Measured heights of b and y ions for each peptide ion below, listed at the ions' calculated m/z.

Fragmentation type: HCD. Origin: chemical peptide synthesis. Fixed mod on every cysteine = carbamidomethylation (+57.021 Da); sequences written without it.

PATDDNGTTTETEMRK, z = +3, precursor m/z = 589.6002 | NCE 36
147.113 11 y1
169.097 63 b2
270.145 9 b3
303.214 10 y2
332.676 4 y5++
385.172 20 b4
397.197 3 y6++
434.254 47 y3
447.721 4 y7++
498.245 10 y8++
500.199 38 b5
563.297 38 y4
577.280 4 y10++
614.242 6 b6
634.301 7 y11++
664.345 100 y5
671.263 9 b7
691.814 3 y12++
749.328 4 y13++
772.311 3 b8
793.387 79 y6
799.852 10 y14++
835.370 8 y15++
894.435 98 y7
995.483 75 y8
1096.530 13 y9
1153.552 18 y10

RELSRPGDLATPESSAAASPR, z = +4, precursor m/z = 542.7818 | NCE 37
175.119 8 y1
272.172 7 y2
359.204 19 y3
430.241 45 y4
456.238 32 b8++
486.741 2 y10++
501.278 71 y5
512.780 13 b9++
548.299 26 b10++
572.315 25 y6
598.823 100 b11++
642.368 2 b5
647.349 1 b12++
659.347 12 y7
711.870 39 b13++
746.379 36 y8
755.386 9 b14++
798.902 7 b15++
834.421 2 b16++
875.422 4 y9
972.474 2 y10

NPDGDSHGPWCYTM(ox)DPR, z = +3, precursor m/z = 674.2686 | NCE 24
175.119 2 y1
212.103 5 b2
272.172 100 y2
479.691 3 y7++
532.215 1 b10++
534.234 4 y4
612.230 2 b11++
621.258 3 y9++
635.282 13 y5
649.768 4 y10++
723.269 1 b7
761.814 3 y12++
798.345 15 y6
819.327 3 y13++
847.838 17 y14++
875.317 24 b15++
905.351 21 y15++
953.878 5 y16++
958.376 6 y7
1063.423 3 b10
1223.453 1 b11

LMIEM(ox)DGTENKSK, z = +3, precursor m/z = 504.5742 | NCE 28
147.113 4 y1
234.145 5 y2
245.132 20 b2
382.201 4 y7++
476.283 3 y4
513.232 14 y9++
577.753 25 y10++
605.325 4 y5
634.294 100 b5
699.816 46 y12++
706.373 3 y6
763.394 8 y7
878.421 7 y8
1025.457 6 y9
1154.499 2 y10

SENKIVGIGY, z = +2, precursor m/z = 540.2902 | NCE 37
182.081 100 y1
217.082 18 b2
239.103 91 y2
331.125 8 b3
352.187 3 y3
409.208 2 y4
459.220 13 b4
508.277 2 y5
572.304 18 b5
671.372 7 b6
728.394 20 b7
749.456 1 y7
841.478 3 b8
863.499 3 y8
898.499 1 b9

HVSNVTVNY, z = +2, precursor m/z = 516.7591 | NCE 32
182.081 73 y1
237.135 68 b2
269.143 3 b5++
296.124 53 y2
319.666 16 b6++
324.167 10 b3
395.193 3 y3
438.210 63 b4
537.278 100 b5
595.309 3 y5
638.326 72 b6
737.394 28 b7
851.437 19 b8

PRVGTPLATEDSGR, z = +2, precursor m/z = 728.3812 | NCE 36
175.119 24 y1
254.161 24 b2
319.172 100 y3
434.199 14 y4
511.299 10 b5
664.290 10 y6
721.436 10 b7
735.327 10 y7
792.473 10 b8
945.464 48 y9
1022.563 10 b10
1103.533 24 y11
1137.590 52 b11
1202.601 29 y12

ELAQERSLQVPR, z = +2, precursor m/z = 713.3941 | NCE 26
175.119 9 y1
243.134 5 b2
272.172 38 y2
371.240 11 y3
428.262 33 y7++
499.299 3 y4
528.278 4 b9++
592.331 4 y10++
648.873 100 y11++
699.415 19 y6
1055.548 12 b9
1154.616 40 b10
1251.669 5 b11

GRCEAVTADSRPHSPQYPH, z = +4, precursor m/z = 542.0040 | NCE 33
156.077 100 y1
214.130 2 b2
252.105 4 b4++
253.130 71 y2
287.624 12 b5++
321.156 14 y5++
337.158 4 b6++
364.672 3 y6++
387.682 6 b7++
402.532 4 y10+++
416.193 10 y3
464.553 5 y12+++
498.236 7 y13+++
503.203 28 b4
531.259 7 y14+++
574.240 76 b5
583.941 6 b16+++
602.280 5 b11++
603.294 23 y10++
638.295 3 b17+++
641.304 16 y5
660.808 22 y11++
673.309 31 b6
696.326 19 y12++
719.336 11 b13++
728.336 5 y6
746.850 32 y13++
762.852 6 b14++
774.356 5 b7
960.420 6 b9
962.448 4 y8

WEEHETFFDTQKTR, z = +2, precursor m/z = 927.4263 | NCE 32
175.119 17 y1
316.129 12 b2
582.231 21 b4
633.368 57 y5
705.344 40 y11++
711.273 31 b5
748.395 24 y6
769.865 24 y12++
834.387 17 y13++
895.463 33 y7
1042.532 50 y8
1143.579 100 y9
1272.622 62 y10
1409.681 19 y11
1538.723 14 y12

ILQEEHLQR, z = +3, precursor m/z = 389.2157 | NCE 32
175.119 56 y1
227.175 11 b2
277.164 52 y4++
303.178 70 y2
341.685 9 y5++
406.206 9 y6++
416.262 100 y3
470.236 13 y7++
526.778 19 y8++
553.320 80 y4
682.363 65 y5
811.406 91 y6
939.464 11 y7

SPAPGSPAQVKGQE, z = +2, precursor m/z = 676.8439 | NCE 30
148.060 2 y1
185.092 40 b2
256.129 45 b3
276.119 2 y2
333.140 4 y3
353.182 3 b4
410.203 5 b5
428.730 6 y8++
461.235 18 y4
472.246 3 y9++
497.235 8 b6
539.288 1 b12++
549.283 100 y11++
560.304 8 y5
584.801 19 y12++
603.317 3 b13++
633.328 6 y13++
665.325 1 b8
688.362 3 y6
759.400 2 y7
793.384 2 b9
856.452 21 y8
892.452 4 b10
943.484 3 y9
1000.506 6 y10
1020.547 1 b11
1097.559 30 y11
1168.596 6 y12